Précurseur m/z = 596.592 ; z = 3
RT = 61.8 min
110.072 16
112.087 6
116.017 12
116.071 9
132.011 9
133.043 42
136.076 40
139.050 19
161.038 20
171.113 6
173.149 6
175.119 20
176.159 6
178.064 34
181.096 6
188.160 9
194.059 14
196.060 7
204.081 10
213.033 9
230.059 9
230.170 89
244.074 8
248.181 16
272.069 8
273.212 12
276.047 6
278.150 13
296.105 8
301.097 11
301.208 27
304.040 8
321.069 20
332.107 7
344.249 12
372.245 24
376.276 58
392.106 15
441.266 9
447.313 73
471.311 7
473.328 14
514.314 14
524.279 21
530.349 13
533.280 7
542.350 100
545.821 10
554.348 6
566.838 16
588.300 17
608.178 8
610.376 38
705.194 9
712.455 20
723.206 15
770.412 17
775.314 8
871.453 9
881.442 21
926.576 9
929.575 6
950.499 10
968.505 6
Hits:
1. C[+57.0215]C[+57.0215]ATDDPPTC[+57.0215]YAK[+229.1629] - 0.99
Calculated mass: 1786.7527 Da; Matched intensity: 43%; Order not shown by the fragments: T4-D5
Peak assignments: y1 at 376.28, y2 at 447.31, y3 at 610.38, y4 at 770.41, y5 at 871.45, y6 at 968.51, y7++ at 533.28, b2 at 321.07, b3 at 392.11, b5 at 608.18, b6 at 723.21, y6-H2O at 950.50, y7-H2O++ at 524.28, b6-H2O at 705.19, a1 at 133.04, int. TDD at 332.11, Y immonium at 136.08, cleaved tag at 230.17

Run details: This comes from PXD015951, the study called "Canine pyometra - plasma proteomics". Sample origin: Canis lupus familiaris. Plasma proteome profiles of dogs with pyometra, a uterine inflammatory disease from secondary bacterial infection, were compared with clinically healthy dogs. Six healthy and six affected bitches were analysed with TMT sixplex labelling, with a pooled internal standard in each set. Sample conditions: material: blood plasma. Peptides were produced with trypsin as the protease. The instrument used was Q Exactive Plus.